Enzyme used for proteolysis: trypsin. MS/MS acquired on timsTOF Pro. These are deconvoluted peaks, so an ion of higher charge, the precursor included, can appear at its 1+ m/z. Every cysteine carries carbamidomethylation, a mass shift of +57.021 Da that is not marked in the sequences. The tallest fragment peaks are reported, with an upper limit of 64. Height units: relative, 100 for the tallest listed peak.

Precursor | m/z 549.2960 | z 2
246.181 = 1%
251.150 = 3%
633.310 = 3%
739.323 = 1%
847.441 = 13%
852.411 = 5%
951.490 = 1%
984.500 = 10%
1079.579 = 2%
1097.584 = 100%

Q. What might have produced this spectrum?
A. LHK[+86.0368]EEEVK, 90%

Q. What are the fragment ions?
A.
m/z 1097.584: precursor
m/z 847.441: y6
m/z 984.500: y7
m/z 852.411: b6
m/z 633.310: y5
m/z 251.150: b2
m/z 246.181: y2